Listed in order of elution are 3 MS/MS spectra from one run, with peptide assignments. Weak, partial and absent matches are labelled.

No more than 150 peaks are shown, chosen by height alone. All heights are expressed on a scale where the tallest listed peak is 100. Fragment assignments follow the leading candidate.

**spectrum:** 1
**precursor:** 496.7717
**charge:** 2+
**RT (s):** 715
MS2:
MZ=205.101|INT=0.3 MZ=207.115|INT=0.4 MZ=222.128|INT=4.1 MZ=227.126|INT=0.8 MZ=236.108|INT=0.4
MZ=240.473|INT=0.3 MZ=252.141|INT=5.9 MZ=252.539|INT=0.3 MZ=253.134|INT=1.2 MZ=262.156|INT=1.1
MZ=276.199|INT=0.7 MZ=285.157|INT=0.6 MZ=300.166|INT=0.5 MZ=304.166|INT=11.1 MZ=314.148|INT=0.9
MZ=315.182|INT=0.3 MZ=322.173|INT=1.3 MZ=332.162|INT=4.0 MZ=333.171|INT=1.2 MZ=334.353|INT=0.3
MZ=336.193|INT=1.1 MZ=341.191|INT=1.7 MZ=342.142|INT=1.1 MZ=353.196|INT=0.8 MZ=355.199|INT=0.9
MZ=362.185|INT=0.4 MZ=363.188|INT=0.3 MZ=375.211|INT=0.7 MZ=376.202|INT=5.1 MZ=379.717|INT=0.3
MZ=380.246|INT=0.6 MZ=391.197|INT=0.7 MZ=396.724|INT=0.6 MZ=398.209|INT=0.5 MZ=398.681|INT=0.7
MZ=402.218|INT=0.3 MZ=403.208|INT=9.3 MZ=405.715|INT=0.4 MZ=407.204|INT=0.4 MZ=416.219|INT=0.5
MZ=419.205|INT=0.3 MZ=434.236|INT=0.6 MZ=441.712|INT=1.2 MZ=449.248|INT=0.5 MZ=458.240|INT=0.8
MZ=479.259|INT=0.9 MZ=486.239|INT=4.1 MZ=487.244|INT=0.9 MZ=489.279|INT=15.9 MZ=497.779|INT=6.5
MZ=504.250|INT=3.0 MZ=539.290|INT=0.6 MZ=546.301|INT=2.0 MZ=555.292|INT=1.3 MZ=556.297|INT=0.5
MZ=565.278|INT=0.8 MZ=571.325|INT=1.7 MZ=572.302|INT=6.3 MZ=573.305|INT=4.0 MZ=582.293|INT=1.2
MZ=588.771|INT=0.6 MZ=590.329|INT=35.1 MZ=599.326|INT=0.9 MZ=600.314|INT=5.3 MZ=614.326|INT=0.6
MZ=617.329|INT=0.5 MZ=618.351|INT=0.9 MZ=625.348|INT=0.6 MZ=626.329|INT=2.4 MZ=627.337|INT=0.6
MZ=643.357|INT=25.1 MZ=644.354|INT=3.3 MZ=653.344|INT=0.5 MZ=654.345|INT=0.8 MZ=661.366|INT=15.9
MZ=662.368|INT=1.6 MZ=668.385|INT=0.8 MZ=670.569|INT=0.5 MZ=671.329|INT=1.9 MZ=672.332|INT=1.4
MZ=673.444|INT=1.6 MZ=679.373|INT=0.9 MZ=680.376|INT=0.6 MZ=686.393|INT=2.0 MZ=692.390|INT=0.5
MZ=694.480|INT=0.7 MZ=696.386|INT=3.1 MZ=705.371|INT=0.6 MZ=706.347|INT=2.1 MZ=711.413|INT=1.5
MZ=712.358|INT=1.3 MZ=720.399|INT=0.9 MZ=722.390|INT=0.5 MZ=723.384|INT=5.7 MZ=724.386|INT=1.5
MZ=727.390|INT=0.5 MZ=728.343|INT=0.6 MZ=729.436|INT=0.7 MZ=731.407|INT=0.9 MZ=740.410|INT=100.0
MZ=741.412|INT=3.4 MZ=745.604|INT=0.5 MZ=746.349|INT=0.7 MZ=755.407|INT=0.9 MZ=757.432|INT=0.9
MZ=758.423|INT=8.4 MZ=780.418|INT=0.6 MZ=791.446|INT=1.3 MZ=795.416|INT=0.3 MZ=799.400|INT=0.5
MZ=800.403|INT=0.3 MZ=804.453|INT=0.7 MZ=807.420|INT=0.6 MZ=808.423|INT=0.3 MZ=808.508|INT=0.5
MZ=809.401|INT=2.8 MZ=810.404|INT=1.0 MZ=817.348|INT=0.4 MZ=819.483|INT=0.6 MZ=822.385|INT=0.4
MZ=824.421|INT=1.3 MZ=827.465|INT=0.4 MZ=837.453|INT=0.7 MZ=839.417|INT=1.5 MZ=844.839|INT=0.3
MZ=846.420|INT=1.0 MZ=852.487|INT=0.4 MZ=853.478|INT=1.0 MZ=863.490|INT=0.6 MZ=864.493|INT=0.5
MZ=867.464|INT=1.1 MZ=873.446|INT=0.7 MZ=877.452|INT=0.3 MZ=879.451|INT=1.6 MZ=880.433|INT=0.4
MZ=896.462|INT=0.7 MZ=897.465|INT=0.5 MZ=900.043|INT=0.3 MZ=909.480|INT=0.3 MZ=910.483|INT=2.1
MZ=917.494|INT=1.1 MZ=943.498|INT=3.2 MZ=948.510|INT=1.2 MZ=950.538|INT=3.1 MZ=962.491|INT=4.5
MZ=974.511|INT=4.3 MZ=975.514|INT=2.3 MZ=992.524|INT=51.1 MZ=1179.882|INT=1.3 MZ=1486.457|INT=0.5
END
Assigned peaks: no assignments
Rank 1: unassigned

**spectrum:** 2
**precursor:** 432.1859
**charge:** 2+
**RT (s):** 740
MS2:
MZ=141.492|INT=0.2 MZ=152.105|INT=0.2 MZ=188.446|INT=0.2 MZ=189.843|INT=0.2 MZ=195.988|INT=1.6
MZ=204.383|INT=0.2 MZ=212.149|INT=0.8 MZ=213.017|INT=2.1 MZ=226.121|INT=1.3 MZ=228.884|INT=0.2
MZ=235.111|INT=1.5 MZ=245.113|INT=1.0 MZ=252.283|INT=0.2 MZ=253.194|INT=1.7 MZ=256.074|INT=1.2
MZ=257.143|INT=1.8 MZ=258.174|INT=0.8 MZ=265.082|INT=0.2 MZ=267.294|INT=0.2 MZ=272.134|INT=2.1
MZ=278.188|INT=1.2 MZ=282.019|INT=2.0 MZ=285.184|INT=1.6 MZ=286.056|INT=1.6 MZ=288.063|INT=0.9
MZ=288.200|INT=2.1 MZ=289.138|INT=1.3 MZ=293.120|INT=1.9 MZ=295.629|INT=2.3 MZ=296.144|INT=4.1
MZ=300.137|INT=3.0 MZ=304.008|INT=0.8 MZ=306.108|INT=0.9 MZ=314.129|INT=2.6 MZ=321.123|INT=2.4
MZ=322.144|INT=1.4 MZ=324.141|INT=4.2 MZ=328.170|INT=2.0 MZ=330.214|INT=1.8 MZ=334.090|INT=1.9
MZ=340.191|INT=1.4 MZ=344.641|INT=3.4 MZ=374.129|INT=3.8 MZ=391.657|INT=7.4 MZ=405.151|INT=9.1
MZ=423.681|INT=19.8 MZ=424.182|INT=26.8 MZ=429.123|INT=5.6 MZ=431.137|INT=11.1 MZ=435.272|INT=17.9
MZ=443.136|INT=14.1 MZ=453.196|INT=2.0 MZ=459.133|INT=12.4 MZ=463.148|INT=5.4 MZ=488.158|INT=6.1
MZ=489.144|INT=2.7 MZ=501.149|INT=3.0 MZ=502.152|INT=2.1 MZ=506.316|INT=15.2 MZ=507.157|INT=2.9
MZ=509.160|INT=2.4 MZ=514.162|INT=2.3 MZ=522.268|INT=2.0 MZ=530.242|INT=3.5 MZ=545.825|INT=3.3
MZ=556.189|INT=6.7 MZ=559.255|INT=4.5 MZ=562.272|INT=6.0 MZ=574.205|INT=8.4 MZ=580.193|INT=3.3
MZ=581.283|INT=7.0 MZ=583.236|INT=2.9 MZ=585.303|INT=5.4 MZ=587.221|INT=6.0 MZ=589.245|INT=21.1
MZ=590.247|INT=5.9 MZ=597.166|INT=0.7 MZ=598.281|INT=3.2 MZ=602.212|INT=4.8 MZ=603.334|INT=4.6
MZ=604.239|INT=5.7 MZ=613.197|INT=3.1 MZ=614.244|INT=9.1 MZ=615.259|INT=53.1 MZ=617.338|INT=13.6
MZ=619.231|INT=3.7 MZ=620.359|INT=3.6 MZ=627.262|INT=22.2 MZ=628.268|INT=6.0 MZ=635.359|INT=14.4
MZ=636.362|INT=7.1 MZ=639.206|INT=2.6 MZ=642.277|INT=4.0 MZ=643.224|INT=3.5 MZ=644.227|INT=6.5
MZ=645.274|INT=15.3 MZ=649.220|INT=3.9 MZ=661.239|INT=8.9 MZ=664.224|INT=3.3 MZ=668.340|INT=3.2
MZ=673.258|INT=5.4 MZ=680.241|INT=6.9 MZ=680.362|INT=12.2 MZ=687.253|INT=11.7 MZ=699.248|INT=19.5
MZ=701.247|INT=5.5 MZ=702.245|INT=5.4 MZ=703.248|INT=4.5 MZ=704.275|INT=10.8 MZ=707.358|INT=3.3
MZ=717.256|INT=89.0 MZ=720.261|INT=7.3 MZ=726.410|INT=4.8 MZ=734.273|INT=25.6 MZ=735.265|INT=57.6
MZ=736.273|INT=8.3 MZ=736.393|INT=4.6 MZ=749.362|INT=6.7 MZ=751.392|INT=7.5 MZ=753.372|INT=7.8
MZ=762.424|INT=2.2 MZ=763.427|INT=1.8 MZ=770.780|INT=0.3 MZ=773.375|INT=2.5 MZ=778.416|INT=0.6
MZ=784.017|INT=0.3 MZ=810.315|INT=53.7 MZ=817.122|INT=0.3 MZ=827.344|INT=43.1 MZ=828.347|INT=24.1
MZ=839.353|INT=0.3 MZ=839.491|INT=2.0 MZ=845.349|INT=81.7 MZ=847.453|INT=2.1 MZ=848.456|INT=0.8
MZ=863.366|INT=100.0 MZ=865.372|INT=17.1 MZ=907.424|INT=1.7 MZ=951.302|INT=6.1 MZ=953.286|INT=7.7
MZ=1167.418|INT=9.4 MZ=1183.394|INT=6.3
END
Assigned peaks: no assignments
Rank 1: none found

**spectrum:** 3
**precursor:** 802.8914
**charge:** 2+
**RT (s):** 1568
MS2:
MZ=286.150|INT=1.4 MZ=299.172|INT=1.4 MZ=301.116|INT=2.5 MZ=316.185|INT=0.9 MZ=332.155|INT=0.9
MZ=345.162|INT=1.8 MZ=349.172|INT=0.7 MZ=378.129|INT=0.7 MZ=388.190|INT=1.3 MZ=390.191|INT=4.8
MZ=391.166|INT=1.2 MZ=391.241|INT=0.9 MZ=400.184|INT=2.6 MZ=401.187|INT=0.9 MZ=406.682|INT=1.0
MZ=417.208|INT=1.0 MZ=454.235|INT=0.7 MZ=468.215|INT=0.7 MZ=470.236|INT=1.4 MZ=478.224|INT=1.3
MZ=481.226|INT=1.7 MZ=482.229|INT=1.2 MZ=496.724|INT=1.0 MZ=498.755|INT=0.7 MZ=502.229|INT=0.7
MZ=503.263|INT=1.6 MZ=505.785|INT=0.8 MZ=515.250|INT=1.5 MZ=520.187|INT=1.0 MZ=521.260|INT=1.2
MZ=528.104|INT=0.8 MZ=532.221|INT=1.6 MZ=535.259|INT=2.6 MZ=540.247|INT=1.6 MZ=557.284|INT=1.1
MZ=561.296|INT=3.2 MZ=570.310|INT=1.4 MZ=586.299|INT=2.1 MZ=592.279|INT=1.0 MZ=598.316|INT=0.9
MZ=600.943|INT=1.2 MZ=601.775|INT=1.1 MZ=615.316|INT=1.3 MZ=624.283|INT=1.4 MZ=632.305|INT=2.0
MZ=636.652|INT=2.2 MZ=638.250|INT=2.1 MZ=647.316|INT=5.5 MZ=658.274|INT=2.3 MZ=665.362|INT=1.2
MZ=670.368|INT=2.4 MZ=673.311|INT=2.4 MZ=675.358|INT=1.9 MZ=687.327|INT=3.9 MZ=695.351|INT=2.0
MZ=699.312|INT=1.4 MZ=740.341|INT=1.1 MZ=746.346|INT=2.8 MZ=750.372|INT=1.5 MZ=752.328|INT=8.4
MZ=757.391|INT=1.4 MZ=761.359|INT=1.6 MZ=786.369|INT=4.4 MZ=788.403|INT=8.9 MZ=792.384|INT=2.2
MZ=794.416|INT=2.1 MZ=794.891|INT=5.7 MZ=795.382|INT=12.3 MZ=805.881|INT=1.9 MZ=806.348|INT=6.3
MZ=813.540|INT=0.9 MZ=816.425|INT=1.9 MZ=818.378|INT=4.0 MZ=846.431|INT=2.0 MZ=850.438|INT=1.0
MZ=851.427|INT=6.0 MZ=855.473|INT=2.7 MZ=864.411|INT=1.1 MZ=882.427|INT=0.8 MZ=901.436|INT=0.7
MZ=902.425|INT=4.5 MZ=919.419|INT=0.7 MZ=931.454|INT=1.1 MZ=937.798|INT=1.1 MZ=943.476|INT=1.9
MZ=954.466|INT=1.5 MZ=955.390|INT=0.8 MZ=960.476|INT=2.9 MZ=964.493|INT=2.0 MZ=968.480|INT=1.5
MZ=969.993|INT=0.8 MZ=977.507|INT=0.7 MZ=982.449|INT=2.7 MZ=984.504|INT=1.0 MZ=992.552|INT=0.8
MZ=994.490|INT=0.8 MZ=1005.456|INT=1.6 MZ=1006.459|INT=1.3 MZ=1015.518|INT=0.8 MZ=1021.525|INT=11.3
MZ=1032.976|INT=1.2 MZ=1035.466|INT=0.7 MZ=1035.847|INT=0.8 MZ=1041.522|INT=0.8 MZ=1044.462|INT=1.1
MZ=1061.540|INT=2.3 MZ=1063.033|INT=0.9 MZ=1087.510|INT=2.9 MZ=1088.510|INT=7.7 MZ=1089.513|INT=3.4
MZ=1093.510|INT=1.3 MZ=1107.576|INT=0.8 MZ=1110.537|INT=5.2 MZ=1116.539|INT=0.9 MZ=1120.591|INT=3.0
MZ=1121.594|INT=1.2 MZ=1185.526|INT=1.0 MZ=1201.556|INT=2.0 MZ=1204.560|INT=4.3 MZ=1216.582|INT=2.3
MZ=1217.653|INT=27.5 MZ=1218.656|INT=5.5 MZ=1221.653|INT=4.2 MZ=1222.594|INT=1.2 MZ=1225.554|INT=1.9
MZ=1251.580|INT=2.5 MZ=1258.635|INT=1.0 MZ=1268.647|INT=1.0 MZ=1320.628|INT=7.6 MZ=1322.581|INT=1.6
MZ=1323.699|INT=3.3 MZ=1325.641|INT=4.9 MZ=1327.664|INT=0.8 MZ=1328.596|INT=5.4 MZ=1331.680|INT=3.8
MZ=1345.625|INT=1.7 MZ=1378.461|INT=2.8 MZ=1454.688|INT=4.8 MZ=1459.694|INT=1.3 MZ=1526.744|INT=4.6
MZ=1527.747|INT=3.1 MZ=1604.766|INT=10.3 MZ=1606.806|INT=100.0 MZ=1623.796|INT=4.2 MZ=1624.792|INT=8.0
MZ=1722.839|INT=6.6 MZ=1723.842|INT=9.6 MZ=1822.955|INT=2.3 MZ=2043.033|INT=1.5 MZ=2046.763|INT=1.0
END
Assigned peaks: 561.296: y6, 902.425: y9, 1088.510: y10, 1216.582: y11, 746.346: y13++, 818.378: b6, 1044.462: b8, 673.311: y7-NH3, 1185.526: b10-NH3, 1604.766: parent, 1089.513: y10 iso1
Rank 1: LFQQWDPEASGAQK (possible)

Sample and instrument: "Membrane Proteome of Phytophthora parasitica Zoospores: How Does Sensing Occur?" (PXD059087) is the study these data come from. organism=Phytophthora nicotianae. Conditions of this sample: material: zoospore flagella membrane fraction; time: zoospore stage; medium: V8 liquid medium, then 2% water agar for 7 days, zoospores released in water; extract: membrane-enriched (Mem-PER), SDS-PAGE gel band in-gel tryptic digest. The proteins were cleaved with trypsin. Mass spectrometer used: timsTOF Pro.